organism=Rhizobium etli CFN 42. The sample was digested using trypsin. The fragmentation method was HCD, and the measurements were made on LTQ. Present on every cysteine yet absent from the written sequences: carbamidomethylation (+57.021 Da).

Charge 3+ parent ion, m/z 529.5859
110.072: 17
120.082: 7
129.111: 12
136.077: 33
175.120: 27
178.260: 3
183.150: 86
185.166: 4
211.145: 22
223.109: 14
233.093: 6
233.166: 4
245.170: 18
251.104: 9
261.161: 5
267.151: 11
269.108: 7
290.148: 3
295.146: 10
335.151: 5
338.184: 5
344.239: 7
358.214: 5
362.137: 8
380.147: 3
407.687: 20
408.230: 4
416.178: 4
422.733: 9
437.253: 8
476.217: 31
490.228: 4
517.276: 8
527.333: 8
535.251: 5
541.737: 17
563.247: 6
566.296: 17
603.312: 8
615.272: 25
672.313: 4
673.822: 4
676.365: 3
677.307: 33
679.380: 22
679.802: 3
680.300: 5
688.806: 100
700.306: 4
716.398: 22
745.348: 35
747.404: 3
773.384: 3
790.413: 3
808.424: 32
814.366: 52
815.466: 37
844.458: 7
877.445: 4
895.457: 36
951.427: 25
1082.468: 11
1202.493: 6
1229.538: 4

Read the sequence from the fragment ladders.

In neutral form, the 3+ precursor at m/z 529.5859 has a mass of 1585.736 Da.

Stepping through the y ions from the C-terminus, beginning from water plus a proton (19.018):
y1 175.120: +156.102 = R
y2 290.148: +115.028 = D
y4 517.276: +227.128 = perhaps A + R, or L/I + N, or Q + V (order unknown)
y5 677.307: +160.031 = C(+57.02)
y6 814.366: +137.059 = H
y7 951.427: +137.061 = H
y8 1082.468: +131.041 = M
y9 1229.538: +147.070 = F
Step from the last y ion to MH+: 357.21 = residues not identified by this step

The b-ion series, read from the N-terminus, with a start of 1.007 (one proton):
b2 211.145: +210.138 = perhaps L/I + P (order unknown)
b3 358.214: +147.069 = F
b ion 773.384: +415.170 = residues not identified by this step

The steps fix (210.138 Da)FFMHHC(227.128 Da)DR, where a mass stands for residues that they leave open.

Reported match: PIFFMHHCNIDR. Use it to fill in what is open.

210.138: PI, 210.137 by calculation
227.128: NI, 227.127 by calculation
Total: 1585.728 Da calculated, 1585.736 Da from the precursor.

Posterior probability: 99%
Explained peaks:
y1	175.120
y2	290.148
y4	517.276
y5	677.307
y6	814.366
y6(2+)	407.687
y7	951.427
y7(2+)	476.217
y8	1082.468
y8(2+)	541.737
y9	1229.538
y9(2+)	615.272
y10(2+)	688.806
y11(2+)	745.348
b2	211.145
b3	358.214
b6	773.384
y10-18(2+)	679.802
y10-17(2+)	680.300
a2	183.150
internal IF-28	233.166
internal IF	261.161
internal FF-28	267.151
internal MH	269.108
internal FF	295.146
internal IFF	408.230
internal FMH	416.178
internal FFMH	563.247
H immonium	110.072
F immonium	120.082